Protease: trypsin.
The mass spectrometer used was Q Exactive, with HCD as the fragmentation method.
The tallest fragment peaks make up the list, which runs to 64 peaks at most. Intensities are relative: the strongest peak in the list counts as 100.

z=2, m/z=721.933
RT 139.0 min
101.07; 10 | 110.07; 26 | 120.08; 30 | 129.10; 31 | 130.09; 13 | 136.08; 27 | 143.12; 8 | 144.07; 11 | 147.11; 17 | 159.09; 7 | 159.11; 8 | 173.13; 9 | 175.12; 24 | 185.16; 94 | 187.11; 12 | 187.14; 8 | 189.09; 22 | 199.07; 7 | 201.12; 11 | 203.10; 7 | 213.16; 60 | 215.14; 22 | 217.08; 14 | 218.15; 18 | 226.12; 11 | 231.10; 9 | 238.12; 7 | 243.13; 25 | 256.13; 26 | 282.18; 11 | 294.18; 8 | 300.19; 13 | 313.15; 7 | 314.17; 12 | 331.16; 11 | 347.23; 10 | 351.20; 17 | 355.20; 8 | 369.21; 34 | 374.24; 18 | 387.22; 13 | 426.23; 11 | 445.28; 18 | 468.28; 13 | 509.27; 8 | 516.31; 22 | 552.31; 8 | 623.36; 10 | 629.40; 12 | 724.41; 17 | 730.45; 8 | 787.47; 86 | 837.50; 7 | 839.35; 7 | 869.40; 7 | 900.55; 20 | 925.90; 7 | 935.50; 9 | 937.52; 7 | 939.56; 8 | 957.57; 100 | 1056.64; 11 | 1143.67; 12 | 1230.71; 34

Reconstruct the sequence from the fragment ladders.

With m/z 721.933 and charge 2+, the precursor has a neutral mass of 1441.851 Da.

y series, reading in from the C-terminus, initial value water plus a proton (19.018):
y1 147.11: +128.09 = K
y2 218.15: +71.04 = A
y 374.24: +156.09 = maybe R, or G + V; order not shown
y 445.28: +71.04 = A
y 516.31: +71.03 = A
y 629.40: +113.09 = L/I
y 730.45: +101.05 = T
y 787.47: +57.02 = G
y 900.55: +113.08 = L/I
y 957.57: +57.02 = G
y 1056.64: +99.07 = V
y 1143.67: +87.03 = S
y 1230.71: +87.04 = S
Delta (MH+ - last y): 212.15 = maybe L/I + V; order not shown

Reading the b ions from the N-terminus, with a proton (1.007) as the start:
b2 213.16: +212.15 = maybe L/I + V; order not shown
b3 300.19: +87.03 = S
b4 387.22: +87.03 = S

What the steps support is [gap 212.15]SSVGLGTLAA[gap 156.09]AK; they leave the rest open. Read L as L or I.

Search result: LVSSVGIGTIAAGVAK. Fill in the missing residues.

212.15 Da is LV, whose residues add up to 212.152.
156.09 Da is GV, whose residues add up to 156.090.
The peptide's calculated mass is 1441.850 Da.

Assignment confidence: 99%
Fragment assignments:
147.11: y1
218.15: y2
374.24: y4
445.28: y5
516.31: y6
629.40: y7
730.45: y8
787.47: y9
900.55: y10
957.57: y11
1056.64: y12
1143.67: y13
1230.71: y14
213.16: b2
300.19: b3
387.22: b4
129.10: y1-H2O
130.09: y1-NH3
201.12: y2-NH3
939.56: y11-H2O
282.18: b3-H2O
369.21: b4-H2O
468.28: b5-H2O
185.16: a2
159.11: VS-CO internal
187.11: VS internal
187.14: TI-CO internal
215.14: TI internal
331.16: SSVG internal